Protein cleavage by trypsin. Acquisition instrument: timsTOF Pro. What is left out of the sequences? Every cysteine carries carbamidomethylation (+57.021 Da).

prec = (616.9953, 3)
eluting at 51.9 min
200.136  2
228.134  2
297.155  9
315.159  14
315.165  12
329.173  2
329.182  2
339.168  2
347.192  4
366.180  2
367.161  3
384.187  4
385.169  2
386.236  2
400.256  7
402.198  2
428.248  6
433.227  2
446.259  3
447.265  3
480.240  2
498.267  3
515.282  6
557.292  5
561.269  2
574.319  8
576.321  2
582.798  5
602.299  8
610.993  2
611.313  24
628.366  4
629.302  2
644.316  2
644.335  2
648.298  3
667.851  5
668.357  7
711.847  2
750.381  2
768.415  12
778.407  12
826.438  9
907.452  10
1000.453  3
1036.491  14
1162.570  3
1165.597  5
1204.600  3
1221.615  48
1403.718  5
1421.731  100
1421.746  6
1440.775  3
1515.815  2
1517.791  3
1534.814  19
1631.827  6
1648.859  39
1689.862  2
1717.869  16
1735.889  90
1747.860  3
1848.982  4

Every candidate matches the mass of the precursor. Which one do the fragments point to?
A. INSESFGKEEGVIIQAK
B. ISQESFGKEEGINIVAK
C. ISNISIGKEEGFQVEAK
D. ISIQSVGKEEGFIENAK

Best fit: C

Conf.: very strong, 99%
Interpreted peaks: internal NI at 228.134, b_3-H2O at 297.155, b_3 at 315.165, y_3-H2O at 329.182, y_3 at 347.192, a_4 at 400.256, internal SNIS at 402.198, b_4 at 428.248, y_4 at 446.259, b_5 at 515.282, y_5-NH3 at 557.292, y_5 at 574.319, y_10^2 at 582.798, y_11-H2O^2 at 602.299, p-H2O^3 at 610.993, y_11^2 at 611.313, b_6 at 628.366, y_12^2 at 667.851, b_7-NH3 at 668.357, y_7 at 778.407, y_8 at 907.452, y_9 at 1036.491, y_11 at 1221.615, b_13 at 1403.718, y_13 at 1421.731, y_14-NH3 at 1517.791, y_14 at 1534.814, b_15 at 1631.827, y_15 at 1648.859, y_16-H2O at 1717.869, y_16 at 1735.889